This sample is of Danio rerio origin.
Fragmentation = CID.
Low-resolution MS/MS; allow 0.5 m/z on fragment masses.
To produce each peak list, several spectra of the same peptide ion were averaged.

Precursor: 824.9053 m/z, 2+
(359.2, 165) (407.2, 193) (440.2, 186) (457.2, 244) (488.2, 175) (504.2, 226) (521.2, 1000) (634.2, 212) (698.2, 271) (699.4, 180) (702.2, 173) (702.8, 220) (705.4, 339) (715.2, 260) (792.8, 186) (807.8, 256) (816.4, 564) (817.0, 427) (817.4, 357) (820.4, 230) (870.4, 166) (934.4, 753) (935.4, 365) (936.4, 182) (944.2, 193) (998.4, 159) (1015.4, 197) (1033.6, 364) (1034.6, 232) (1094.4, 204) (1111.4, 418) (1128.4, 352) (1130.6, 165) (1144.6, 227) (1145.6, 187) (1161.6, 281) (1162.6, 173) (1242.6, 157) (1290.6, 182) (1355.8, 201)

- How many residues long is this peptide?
  It has 14 residues.

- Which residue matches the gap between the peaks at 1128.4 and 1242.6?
  The step is 114.2; asparagine (N) has residue mass 114.0 and matches it.

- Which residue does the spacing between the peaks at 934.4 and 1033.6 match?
  The match is valine (V): gap 99.2, residue mass 99.1.

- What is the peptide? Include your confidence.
  MNLEQVNDAINLM[+15.9949]K (confident)

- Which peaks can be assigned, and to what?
  359.2 b3
407.2 y3
488.2 b4
504.2 y4-NH3
521.2 y4
634.2 y5
698.2 b6-NH3
702.8 y12²⁺
705.4 y6
715.2 b6
820.4 y7
934.4 y8
935.4 y8 M+1
998.4 b9-NH3
1015.4 b9
1033.6 y9
1034.6 y9 M+1
1128.4 b10
1144.6 y10-NH3
1145.6 y10-NH3 M+1
1161.6 y10
1162.6 y10 M+1
1242.6 b11
1290.6 y11